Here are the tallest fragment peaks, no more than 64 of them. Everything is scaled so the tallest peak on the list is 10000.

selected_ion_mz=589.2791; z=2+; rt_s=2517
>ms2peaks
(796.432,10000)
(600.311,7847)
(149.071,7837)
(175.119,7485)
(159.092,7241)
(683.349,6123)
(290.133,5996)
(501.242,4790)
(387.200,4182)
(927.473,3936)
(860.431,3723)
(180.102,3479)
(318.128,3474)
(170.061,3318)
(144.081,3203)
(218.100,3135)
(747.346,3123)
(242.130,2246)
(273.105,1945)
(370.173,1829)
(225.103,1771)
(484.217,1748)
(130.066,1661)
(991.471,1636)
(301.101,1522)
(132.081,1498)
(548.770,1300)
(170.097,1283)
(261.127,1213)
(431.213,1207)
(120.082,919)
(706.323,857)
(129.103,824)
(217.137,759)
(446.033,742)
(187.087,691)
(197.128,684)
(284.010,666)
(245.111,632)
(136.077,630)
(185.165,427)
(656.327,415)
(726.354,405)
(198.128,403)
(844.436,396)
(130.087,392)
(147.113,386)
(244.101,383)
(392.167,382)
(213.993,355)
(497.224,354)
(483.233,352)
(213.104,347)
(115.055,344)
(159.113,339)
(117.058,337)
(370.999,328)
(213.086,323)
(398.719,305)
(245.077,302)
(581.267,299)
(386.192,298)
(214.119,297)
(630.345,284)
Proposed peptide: WMLM[Oxidation]VNPDR (0.99)
Elemental formula: C51H80N14O14S2
Calculated mass: 1176.5420 Da
Error: +1.4 ppm
Intensity explained: 61%
Bond coverage: 7 of 8
Protein match: NUAK family SNF1-like kinase 1 (NUAK1, O60285)
Residues: 285-293
Taxon: Homo sapiens
Measured neutral mass: 1176.544 Da
Assignments: imm W (159.092), y1 (175.119), internal PD (213.086), internal VN (214.119), internal LM[Oxidation] (261.127), a2 (290.133), b2 (318.128), y3-NH3 (370.173), y3 (387.200), internal MLM[Oxidation] (392.167), b3 (431.213), y4-H2O (483.233), y4-NH3 (484.217), y4 (501.242), y5 (600.311), y6-CH4SO (683.349), y6 (747.346), y7-CH4SO (796.432), y7 (860.431), y8-CH4SO (927.473), y8 (991.471)

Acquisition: Taxon: Homo sapiens. Digestion: trypsin. Fragmented by HCD.